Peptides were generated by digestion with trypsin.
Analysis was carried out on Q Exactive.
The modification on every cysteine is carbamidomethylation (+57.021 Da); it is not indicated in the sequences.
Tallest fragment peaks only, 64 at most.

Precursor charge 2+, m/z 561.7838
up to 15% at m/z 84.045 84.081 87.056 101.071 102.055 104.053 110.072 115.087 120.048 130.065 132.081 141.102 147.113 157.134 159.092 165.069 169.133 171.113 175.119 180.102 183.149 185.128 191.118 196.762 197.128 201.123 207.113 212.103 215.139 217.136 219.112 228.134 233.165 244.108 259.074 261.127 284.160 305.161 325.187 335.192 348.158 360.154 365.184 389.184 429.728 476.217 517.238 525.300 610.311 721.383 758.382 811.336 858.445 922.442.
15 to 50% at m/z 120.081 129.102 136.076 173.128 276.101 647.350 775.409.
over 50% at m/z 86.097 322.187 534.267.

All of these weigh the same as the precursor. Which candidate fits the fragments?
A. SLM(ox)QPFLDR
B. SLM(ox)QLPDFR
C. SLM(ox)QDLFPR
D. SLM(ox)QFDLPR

Choice B (SLM(ox)QLPDFR).

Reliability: 0.99
Ion assignments:
175.119  y1
322.187  y2
534.267  y4
647.350  y5
775.409  y6
922.442  y7
201.123  b2
348.158  b3
476.217  b4
305.161  y2-NH3
517.238  y4-NH3
758.382  y6-NH3
858.445  y7-CH4SO
284.160  b3-CH4SO
525.300  b5-CH4SO
173.128  a2
261.127  int LM(ox)
276.101  int M(ox)Q
360.154  int PDF
389.184  int LM(ox)Q
84.045  immonium Q-NH3
86.097  immonium L/I
101.071  immonium Q
104.053  immonium M
120.081  immonium F